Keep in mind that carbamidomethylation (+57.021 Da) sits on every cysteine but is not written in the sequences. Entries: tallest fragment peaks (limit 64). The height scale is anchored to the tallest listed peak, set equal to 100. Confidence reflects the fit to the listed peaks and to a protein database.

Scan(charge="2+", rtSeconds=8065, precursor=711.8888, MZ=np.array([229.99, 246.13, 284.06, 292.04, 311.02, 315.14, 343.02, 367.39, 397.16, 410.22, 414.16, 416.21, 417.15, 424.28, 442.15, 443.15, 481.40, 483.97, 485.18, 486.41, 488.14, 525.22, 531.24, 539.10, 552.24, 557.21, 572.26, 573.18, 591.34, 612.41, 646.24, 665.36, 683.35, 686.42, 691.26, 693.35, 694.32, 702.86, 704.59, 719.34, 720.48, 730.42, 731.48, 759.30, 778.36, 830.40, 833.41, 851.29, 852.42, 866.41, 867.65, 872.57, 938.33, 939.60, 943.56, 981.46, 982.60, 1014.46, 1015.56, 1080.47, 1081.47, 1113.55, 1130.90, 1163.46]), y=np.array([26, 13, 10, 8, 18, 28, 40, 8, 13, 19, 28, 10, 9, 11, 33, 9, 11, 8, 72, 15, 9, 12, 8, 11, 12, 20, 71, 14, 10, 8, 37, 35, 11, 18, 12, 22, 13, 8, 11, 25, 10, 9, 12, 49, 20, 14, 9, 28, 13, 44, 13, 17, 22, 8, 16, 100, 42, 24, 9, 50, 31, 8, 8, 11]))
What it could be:
* TGAIVDFFSPGALK, 0.99
Mods: none
Elemental formula: C67H103N15O19
Error: +5.3 ppm
Matched intensity: 56%
Cleavages seen: 8 of 13
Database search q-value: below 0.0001
Species: Escherichia coli
Precursor neutral mass: 1421.763 Da
Stretches of unproven order: T1-A3, P10-A12, L13-K14
Fragment matches: 229.99 b3, 315.14 a4, 343.02 b4, 414.16 a5, 442.15 b5, 443.15 b5 isotope, 485.18 y5, 539.10 b6-H2O, 557.21 b6, 572.26 y6, 573.18 y6 isotope, 702.86 precursor-H2O++, 719.34 y7, 720.48 y7 isotope, 833.41 b8-H2O, 851.29 b8, 852.42 b8 isotope, 866.41 y8, 938.33 b9, 981.46 y9, 982.60 y9 isotope, 1080.47 y10, 1081.47 y10 isotope, 1163.46 b12

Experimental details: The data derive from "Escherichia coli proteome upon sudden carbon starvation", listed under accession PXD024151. Species sampled: Escherichia coli. The study compares the proteome of Escherichia coli in exponential growth in LB with cells that were suddenly shifted to carbon-free M9 salts for 4 hours. Each condition has two biological replicates, analysed label-free. Sample conditions: material: cells. Protease: trypsin. Which instrument and fragmentation? LTQ Orbitrap Elite and CID. MS2 resolution: low (0.5 m/z tolerance).